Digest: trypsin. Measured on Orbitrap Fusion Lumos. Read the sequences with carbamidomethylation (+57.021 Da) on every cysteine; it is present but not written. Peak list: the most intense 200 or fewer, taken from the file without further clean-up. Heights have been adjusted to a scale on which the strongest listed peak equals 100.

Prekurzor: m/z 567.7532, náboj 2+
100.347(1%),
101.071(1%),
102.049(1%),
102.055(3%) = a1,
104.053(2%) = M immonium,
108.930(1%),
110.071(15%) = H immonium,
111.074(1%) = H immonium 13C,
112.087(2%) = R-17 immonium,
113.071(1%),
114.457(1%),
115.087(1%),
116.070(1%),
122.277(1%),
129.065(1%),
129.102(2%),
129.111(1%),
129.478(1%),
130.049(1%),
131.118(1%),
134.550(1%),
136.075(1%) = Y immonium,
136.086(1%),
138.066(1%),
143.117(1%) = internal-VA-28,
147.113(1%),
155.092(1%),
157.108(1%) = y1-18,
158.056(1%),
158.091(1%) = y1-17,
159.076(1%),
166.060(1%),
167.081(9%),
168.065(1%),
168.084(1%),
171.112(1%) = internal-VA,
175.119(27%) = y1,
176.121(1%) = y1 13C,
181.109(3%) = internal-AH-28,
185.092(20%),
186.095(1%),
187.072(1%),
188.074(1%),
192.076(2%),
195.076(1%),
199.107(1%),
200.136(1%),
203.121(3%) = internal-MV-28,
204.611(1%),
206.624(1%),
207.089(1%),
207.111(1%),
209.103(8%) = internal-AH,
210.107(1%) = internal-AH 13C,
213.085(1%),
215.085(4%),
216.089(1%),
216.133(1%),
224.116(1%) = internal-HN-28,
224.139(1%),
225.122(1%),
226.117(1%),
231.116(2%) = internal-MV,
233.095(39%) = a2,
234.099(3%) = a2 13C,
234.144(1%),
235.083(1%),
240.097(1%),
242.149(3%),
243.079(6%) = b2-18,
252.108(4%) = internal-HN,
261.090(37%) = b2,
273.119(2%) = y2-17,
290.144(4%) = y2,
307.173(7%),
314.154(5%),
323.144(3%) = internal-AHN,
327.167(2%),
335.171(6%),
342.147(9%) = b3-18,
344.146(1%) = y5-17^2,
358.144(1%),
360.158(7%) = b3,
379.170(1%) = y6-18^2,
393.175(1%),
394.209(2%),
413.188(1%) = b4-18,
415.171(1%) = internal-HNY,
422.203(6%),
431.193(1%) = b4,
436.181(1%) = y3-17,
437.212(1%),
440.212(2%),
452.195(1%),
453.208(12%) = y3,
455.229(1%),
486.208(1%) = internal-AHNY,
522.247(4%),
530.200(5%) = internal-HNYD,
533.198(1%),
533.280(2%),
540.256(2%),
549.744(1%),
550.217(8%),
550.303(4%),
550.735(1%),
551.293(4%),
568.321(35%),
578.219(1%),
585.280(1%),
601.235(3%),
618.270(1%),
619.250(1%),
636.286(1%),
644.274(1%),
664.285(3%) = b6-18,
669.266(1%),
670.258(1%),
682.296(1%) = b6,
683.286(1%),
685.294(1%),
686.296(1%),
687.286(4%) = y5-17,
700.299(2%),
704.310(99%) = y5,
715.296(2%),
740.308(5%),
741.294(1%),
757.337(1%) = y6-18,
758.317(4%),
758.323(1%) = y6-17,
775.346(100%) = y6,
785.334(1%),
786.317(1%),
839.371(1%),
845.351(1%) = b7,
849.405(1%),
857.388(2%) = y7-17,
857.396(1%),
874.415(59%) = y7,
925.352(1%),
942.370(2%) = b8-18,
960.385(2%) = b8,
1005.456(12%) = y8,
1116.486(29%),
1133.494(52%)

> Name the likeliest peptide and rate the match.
{"EMVAHNYDR": "confident, 99%"}

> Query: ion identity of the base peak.
The peak at m/z 775.346 is assigned to y6, which represents the last 6 residues (AHNYDR), charge 1+.

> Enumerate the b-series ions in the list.
b2, b3, b4, b6, b7 and b8.

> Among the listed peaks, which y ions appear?
y1, y2, y3, y5, y6, y7 and y8.